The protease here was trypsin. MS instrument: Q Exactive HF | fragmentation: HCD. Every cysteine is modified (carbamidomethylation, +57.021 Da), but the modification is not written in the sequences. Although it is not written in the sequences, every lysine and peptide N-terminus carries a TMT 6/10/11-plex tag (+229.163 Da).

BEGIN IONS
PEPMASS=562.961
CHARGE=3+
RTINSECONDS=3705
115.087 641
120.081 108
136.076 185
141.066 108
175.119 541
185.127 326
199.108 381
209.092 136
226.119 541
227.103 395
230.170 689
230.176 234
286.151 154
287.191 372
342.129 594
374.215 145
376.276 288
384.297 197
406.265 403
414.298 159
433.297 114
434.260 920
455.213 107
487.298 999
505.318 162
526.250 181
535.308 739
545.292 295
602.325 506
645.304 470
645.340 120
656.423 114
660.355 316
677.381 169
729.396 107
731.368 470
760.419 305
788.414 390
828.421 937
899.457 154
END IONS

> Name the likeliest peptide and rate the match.
GFEPQAPEDLAQR (99%)

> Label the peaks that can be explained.
175.119 → y1
374.215 → y3
487.298 → y4
602.325 → y5
731.368 → y6
828.421 → y7
899.457 → y8
287.191 → b1
434.260 → b2
660.355 → b4
788.414 → b5
286.151 → y2-NH3
545.292 → b3-H2O
406.265 → a2
535.308 → a3
760.419 → a5
185.127 → internal-LA
199.108 → internal-EP-CO
209.092 → internal-EP-H2O
226.119 → internal-PQ
227.103 → internal-EP
342.129 → internal-PED
455.213 → internal-PEDL
526.250 → internal-PEDLA
120.081 → Imm-F
230.170 → intact tag

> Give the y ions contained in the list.
y1, y3, y4, y5, y6, y7 and y8.

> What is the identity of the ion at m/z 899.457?
Assignment for m/z 899.457: y8, i.e. the last 8 residues (APEDLAQR), charge 1+.

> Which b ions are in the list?
b1, b2, b4 and b5.

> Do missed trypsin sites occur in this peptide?
There are none.